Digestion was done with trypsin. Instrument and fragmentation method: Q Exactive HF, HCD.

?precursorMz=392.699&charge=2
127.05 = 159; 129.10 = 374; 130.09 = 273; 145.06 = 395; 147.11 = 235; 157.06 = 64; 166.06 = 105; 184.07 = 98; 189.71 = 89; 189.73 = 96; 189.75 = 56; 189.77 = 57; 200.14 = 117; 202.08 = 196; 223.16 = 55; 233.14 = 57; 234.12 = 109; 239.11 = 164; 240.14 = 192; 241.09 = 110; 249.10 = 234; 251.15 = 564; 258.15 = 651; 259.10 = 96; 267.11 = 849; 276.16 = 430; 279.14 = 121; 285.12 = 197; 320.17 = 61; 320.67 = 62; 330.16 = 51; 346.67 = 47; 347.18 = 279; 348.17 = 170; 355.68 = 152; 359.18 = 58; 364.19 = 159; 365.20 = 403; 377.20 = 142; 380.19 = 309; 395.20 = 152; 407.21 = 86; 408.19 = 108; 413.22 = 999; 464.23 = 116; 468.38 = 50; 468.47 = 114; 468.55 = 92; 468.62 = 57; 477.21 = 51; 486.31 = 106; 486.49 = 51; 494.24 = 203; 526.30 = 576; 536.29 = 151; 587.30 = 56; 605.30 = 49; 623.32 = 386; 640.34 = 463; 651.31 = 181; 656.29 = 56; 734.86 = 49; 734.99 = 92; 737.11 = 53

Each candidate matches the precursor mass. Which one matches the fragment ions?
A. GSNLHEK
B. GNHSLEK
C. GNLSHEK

A fits best.

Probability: 90%
Peak labels:
y3 413.22
int(HE) 267.11
y2-H2O 258.15
y4 526.30
int(LH) 251.15
y5 640.34
y2 276.16
int(NLH) 365.20
b2 145.06
y5-NH3 623.32
y1-H2O 129.10
int(LHE) 380.19
y1-NH3 130.09
y1 147.11
int(HE-H2O) 249.10
int(NLHE) 494.24
int(SN) 202.08
int(HE-CO) 239.11
b2-H2O 127.05
y6++ 364.19
y6-NH3++ 355.68
y3-H2O 395.20
b3-H2O 241.09
int(SN-H2O) 184.07
b3 259.10
y5++ 320.67
int(LH-CO) 223.16